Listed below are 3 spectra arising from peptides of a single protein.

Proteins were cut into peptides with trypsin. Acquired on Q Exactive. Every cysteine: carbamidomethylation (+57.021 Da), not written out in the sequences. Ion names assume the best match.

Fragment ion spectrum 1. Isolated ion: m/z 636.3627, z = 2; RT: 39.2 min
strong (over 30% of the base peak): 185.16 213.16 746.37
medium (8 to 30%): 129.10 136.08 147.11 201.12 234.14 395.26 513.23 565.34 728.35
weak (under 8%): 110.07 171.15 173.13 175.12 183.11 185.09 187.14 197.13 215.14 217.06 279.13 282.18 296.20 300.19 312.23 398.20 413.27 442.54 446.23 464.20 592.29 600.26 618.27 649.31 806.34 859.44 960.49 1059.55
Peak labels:
- 129.10: y1-H2O
- 147.11: y1
- 173.13: internal VT-CO
- 183.11: internal VT-H2O
- 185.16: a2
- 187.14: internal TI-CO
- 197.13: internal TI-H2O
- 201.12: internal VT
- 213.16: b2
- 215.14: internal TI
- 234.14: y2
- 282.18: internal VVT-H2O
- 300.19: internal VVT
- 312.23: b3
- 395.26: b4-H2O
- 398.20: internal PGKD
- 413.27: b4
- 464.20: y4
- 513.23: internal PGKDD
- 592.29: y5
- 600.26: internal PGKDDS
- 649.31: y6
- 728.35: y7-H2O
- 746.37: y7
- 859.44: y8
- 960.49: y9
- 1059.55: y10
Peptide call: LVVTIPGKDDSK, confident

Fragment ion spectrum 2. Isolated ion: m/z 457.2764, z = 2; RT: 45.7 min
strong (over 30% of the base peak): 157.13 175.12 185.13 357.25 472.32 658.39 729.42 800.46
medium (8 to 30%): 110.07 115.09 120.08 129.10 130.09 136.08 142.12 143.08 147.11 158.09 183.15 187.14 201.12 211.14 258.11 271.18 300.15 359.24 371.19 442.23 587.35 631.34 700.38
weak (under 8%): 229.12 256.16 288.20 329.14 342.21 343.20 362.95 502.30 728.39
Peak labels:
- 115.09: internal AA-CO
- 143.08: internal AA
- 157.13: a2
- 158.09: y1-NH3
- 175.12: y1
- 185.13: b2
- 201.12: internal DL-CO
- 229.12: internal DL
- 256.16: b3
- 258.11: internal AAD
- 271.18: y2-NH3
- 288.20: y2
- 300.15: internal ADL
- 329.14: internal AAAD
- 342.21: y3-NH3
- 359.24: y3
- 371.19: internal AADL
- 442.23: b5
- 472.32: y4
- 587.35: y5
- 658.39: y6
- 729.42: y7
- 800.46: y8
Peptide call: IAAADLALR, confident

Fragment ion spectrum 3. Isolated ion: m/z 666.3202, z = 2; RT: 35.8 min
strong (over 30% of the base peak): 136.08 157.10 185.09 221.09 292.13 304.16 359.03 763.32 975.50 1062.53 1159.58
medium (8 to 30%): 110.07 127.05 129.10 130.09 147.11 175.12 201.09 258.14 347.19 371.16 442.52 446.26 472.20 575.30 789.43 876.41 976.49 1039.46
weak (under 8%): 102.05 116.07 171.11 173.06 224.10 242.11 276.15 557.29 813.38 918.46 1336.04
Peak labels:
- 102.05: immonium E
- 129.10: y1-H2O
- 130.09: y1-NH3
- 147.11: y1
- 173.06: b2
- 242.11: a3
- 258.14: y2-H2O
- 276.15: y2
- 347.19: y3
- 371.16: internal PSGE
- 446.26: y4
- 472.20: internal PSGET
- 557.29: y5-H2O
- 575.30: y5
- 789.43: y7
- 918.46: y8
- 975.50: y9
- 1062.53: y10
- 1159.58: y11
Peptide call: GDPSGETIEVAEK, confident

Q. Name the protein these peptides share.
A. ArgE/DapE family peptidase (HMPREF9195_02074, A0AA87TE75, Treponema medium).

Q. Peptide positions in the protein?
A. LVVTIPGKDDSK (77-88), GDPSGETIEVAEK (192-204), IAAADLALR (231-239).

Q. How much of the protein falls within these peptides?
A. Coverage 8% (34/411 residues).